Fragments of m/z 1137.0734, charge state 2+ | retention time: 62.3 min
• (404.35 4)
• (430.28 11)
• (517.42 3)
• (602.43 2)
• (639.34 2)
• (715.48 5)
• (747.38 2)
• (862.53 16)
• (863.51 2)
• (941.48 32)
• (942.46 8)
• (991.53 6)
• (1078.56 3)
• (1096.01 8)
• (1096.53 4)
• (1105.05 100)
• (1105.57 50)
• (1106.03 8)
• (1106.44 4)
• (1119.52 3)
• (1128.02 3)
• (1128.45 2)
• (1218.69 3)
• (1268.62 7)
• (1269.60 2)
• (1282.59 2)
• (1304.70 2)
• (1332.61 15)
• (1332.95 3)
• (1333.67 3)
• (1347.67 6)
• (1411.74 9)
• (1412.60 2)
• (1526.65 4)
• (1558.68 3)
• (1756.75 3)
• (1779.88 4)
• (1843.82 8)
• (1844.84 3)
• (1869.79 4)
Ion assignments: 430.28 [y(4)] | 602.43 [y(6)] | 715.48 [y(7)] | 941.48 [y(9)] | 1078.56 [y(10)] | 1282.59 [y(12)] | 1411.74 [y(13)] | 1526.65 [y(14)] | 1756.75 [y(16)] | 1869.79 [y(17)] | 404.35 [b(1)] | 517.42 [b(2)] | 747.38 [b(4)] | 862.53 [b(5)] | 991.53 [b(6)] | 1332.61 [b(9)] | 1558.68 [b(11)] | 1843.82 [b(14)] | 1304.70 [a(9)] | 1128.02 [prec-H2O^2] | 863.51 [b(5) 13C] | 942.46 [y(9) 13C] | 1412.60 [y(13) 13C] | 1844.84 [b(14) 13C]
Top candidate: [+304.2071]-VLTEDEM[+15.9949]GHPEIGDAIAR (secure)
Modified residues: a TMTpro tag on the N-terminus and oxidation on M7
Molecular formula: C90[13C]7H158N24[15N]2O34S
Intensity explained: 42%
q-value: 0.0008
Source protein: Farnesyl pyrophosphate synthase (FDPS, P14324)
Organism: Homo sapiens
Observed mass: 2272.132 Da
Order not shown by the fragments: T3-E4, M7-G8, P10-E11, G13-D14, A15-R18

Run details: Organism: Homo sapiens. The sample: strain: Ramos; material: cells; extract: streptavidin enrichment of probe-labelled proteins (protein-directed ABPP); method: TMT multiplex, MS3, Orbitrap; multiplexed conditions: DMSO or competitors FWG-1A, FWG-1B, FWG-2A, FWG-2B (50 µM, 3 h) followed by alkyne probes FWG-3A, FWG-3B, FWG-4A, FWG-4B (10 µM, 1 h); fraction: 04. Proteolytic enzyme: trypsin. Fragmented using CID. Fragment masses are of low resolution, good to about 0.5 m/z.